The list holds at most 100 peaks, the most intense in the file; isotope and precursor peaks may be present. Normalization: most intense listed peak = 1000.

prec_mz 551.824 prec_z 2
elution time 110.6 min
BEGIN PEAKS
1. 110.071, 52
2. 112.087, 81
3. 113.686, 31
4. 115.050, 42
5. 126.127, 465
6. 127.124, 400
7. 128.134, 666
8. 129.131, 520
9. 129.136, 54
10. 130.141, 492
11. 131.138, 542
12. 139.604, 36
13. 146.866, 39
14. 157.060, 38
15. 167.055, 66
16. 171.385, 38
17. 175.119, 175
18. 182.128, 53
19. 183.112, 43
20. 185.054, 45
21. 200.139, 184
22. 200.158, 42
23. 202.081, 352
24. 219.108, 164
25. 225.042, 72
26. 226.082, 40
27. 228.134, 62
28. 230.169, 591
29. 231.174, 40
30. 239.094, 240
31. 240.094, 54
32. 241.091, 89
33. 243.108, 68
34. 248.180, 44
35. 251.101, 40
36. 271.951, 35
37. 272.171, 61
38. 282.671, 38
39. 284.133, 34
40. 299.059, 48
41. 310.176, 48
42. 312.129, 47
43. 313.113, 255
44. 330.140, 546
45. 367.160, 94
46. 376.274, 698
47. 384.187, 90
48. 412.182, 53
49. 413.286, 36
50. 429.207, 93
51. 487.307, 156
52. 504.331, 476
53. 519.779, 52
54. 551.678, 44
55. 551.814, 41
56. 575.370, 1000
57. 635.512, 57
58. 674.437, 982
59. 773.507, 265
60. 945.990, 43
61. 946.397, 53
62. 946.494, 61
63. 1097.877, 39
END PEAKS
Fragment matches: 575.370 y3, 674.437 y4, 376.274 y1, 128.134 tag reporter, 230.169 tag ion, 330.140 b3, 131.138 tag reporter, 129.131 tag reporter, 130.141 tag reporter, 504.331 y2, 126.127 tag reporter, 127.124 tag reporter, 202.081 b2, 773.507 y5, 313.113 b3-NH3, 200.139 QV-CO internal, 487.307 y2-NH3, 429.207 b4, 243.108 NQ internal, 228.134 QV internal, 129.136 tag reporter, 412.182 b4-NH3, 312.129 b3-H2O, 185.054 b2-NH3, 231.174 tag ion 13C
First choice: SNQVVAQK(+229.16), high
Mods: a TMT 6/10/11-plex tag on K8
Cleavages seen: 6 of 7
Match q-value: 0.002
Observed mass: 1101.633 Da
Residues whose order the peaks leave open: S1-N2

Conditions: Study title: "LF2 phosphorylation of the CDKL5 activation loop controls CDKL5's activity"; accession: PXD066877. Organism(s): Chlamydomonas reinhardtii. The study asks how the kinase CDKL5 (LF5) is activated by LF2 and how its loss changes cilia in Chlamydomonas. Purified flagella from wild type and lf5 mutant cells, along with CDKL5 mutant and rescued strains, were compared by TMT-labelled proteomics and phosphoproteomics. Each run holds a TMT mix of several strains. The sample: method: TMT 6-plex, Q Exactive Plus. Proteolysis was carried out with trypsin. Fragment ions were generated by HCD.